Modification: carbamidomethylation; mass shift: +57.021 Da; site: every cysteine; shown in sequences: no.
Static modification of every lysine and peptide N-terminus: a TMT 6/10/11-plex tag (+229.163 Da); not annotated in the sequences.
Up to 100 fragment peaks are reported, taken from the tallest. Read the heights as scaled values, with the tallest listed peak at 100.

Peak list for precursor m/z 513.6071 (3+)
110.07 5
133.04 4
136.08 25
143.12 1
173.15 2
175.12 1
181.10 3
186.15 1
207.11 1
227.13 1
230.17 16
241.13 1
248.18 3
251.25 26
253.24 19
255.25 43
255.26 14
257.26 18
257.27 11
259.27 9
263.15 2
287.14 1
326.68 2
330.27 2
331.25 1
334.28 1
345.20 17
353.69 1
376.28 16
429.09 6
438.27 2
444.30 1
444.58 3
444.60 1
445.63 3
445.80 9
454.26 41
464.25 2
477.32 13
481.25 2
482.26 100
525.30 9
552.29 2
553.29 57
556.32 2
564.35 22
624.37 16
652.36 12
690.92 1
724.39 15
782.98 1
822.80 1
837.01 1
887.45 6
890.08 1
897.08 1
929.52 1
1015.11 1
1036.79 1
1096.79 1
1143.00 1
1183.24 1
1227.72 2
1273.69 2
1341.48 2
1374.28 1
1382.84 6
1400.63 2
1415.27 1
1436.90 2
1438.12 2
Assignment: DHAVYCSTK
Confidence in the match: 99%
Formula: C61[13C]8H109N15[15N]2O20S
Mass error: +2.0 ppm
Bonds covered: 8 of 8
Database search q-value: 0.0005
Organism: Cyprinodon variegatus
Precursor neutral mass: 1537.799 Da
Residues whose order the peaks leave open: none
Assigned peaks:
y1: 376.28
y2: 477.32
y3: 564.35
y4: 724.39
y5: 887.45
b1: 345.20
b2: 482.26
b3: 553.29
b4: 652.36
b4++: 326.68
y4-H2O++: 353.69
b2-H2O: 464.25
a2: 454.26
a3: 525.30
a4: 624.37
imm(H): 110.07
imm(C(cam)): 133.04
imm(Y): 136.08
whole tag: 230.17

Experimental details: Sample origin: Cyprinodon variegatus. Recorded for this sample: run type: fraction series; material: liver; sex: male; TMT mix: 5 ethinyl estradiol 100 ng/L pools and 5 solvent control (DMSO) pools; time: 7 days exposure. Peptides were generated by digestion with trypsin. Note that the instrument was LTQ Orbitrap Elite.